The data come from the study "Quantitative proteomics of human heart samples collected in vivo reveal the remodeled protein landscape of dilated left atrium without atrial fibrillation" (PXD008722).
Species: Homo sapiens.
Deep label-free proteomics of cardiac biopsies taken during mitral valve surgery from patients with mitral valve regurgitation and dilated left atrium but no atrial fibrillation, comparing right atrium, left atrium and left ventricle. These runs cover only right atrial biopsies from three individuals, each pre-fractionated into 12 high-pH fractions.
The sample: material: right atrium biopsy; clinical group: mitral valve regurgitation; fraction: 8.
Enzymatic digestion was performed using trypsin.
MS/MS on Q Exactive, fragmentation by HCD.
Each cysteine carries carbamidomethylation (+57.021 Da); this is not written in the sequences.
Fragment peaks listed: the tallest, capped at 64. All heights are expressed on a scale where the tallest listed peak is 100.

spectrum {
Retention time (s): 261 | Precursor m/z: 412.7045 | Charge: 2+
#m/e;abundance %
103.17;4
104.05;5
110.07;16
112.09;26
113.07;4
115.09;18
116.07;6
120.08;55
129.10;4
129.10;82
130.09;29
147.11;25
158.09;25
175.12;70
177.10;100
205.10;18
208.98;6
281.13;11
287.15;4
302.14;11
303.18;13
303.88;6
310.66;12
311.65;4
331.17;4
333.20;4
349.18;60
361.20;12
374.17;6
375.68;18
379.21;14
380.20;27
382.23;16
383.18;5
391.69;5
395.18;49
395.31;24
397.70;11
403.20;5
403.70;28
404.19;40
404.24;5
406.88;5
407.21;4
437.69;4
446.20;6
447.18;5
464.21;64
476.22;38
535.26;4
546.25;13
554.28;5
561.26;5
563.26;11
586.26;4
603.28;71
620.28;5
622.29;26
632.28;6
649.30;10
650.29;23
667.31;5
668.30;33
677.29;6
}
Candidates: {"GFRDSSR": "very strong, 98%"}
Chemical formula: C33H53N13O12 | Precursor mass error: +0.9 ppm | Explained intensity: 60% | Bonds covered: 5 of 6 | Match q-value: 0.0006 | Protein: T-box transcription factor TBX20 (TBX20, Q9UMR3) | Location: 285-291 | Protein's organism: Homo sapiens | Measured neutral mass: 823.394 Da | Residues whose order the peaks leave open: G1-F2
Ions assigned: 177.10 (a2), 603.28 (y5-NH3), 175.12 (y1), 464.21 (y4), 349.18 (y3), 120.08 (F immonium), 404.19 (parent-NH3++), 476.22 (b4), 403.70 (parent-H2O++), 622.29 (a6), 112.09 (R-NH3 immonium), 158.09 (y1-NH3), 650.29 (b6), 205.10 (b2), 375.68 (y6-NH3++), 310.66 (y5++), 361.20 (b3), 302.14 (y5-NH3++), 563.26 (b5), 446.20 (y4-H2O), 632.28 (b6-H2O), 447.18 (y4-NH3), 535.26 (a5), 333.20 (a3), 331.17 (y3-H2O)